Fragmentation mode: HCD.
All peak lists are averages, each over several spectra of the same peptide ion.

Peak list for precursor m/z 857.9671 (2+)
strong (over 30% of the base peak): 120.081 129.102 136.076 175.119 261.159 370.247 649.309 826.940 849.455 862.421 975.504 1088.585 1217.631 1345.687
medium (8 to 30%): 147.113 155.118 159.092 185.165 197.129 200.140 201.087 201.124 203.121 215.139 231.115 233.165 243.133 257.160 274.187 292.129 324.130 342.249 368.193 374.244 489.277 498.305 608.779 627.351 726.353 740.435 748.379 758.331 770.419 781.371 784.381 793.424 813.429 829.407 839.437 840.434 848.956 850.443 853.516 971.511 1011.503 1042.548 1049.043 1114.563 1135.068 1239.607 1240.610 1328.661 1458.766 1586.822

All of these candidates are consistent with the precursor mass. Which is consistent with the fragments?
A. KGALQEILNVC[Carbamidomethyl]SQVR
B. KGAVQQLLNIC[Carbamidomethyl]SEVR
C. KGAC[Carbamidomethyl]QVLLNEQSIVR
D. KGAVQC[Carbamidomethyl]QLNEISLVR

(A)

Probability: 0.99
Marked peaks: 175.119 = y1 +R, 274.187 = y2 +V, 489.277 = y4 +SQ, 649.309 = y5 +C[Carbamidomethyl], 748.379 = y6 +V, 862.421 = y7 +N, 975.504 = y8 +L, 1088.585 = y9 +I, 1217.631 = y10 +E, 1345.687 = y11 +Q, 1458.766 = y12 +L, 1586.822 = y14 +GA, 257.160 = b3 +KGA, 370.247 = b4 +L, 498.305 = b5 +Q, 627.351 = b6 +E, 740.435 = b7 +I, 853.516 = b8 +L, 1328.661 = y11-17, 342.249 = a4, 848.956 = precursor-18^2, 849.455 = precursor-17^2, 215.139 = internal-EI-28, 243.133 = internal-EI